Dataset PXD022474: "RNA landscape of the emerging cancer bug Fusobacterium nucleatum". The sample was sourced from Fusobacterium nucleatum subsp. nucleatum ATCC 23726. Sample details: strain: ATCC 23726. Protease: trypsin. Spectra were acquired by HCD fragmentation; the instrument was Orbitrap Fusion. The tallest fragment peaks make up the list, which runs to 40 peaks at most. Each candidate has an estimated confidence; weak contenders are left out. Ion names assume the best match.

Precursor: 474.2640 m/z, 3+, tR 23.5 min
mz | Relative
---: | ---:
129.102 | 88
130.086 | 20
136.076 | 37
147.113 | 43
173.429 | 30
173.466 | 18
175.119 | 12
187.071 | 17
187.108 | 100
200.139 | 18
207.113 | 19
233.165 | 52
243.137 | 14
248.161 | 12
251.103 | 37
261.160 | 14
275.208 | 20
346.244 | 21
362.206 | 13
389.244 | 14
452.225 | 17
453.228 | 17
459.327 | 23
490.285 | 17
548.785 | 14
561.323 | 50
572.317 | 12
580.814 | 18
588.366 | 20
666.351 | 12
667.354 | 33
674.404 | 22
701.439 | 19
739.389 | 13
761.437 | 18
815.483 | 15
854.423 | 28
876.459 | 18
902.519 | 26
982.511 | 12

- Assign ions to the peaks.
  y1 +K: 147.11
y2 +K: 275.21
y3 +A: 346.24
y4 +L: 459.33
y5 +E: 588.37
y7 +NL: 815.48
y8 +S: 902.52
y11 2+ +SGN: 580.81
b2 +IF: 261.16
y1-H2O: 129.10
y1-NH3: 130.09
a2: 233.17

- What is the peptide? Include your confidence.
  {"IFSGNSNLELAKK": "99%"}